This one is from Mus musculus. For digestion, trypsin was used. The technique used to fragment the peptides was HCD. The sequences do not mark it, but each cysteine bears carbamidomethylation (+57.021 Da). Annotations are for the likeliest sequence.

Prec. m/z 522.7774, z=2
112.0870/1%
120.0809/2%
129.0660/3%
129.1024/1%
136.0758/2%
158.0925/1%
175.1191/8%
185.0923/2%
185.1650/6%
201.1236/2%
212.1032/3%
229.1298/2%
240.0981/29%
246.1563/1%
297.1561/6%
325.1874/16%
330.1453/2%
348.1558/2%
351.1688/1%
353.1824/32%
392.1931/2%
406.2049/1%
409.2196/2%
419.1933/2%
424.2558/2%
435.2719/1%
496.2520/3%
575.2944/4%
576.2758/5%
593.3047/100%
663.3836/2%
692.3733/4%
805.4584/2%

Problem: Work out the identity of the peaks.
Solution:
175.12: y1
246.16: y2
409.22: y3
496.25: y4
593.30: y5
297.16: y5++
692.37: y6
805.46: y7
240.10: b2
353.18: b3
158.09: y1-NH3
229.13: y2-NH3
392.19: y3-NH3
575.29: y5-H2O
576.28: y5-NH3
212.10: a2
325.19: a3
185.09: internal PS
330.15: internal PSY-H2O
348.16: internal PSY
419.19: internal PSYA
112.09: Imm-R-NH3
136.08: Imm-Y

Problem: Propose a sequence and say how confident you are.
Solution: [-17.0265]-QQLVPSYAR - 99%

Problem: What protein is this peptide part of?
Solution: Complement factor B (Cfb, P04186), residues 728 to 736; the same sequence is also encoded elsewhere (other genes: 1).

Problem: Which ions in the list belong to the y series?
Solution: y1, y2, y3, y4, y5, y6 and y7.

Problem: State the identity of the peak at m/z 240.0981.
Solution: The ion observed at m/z 240.0981 is b2. It represents the first 2 residues (QQ), charge 1+.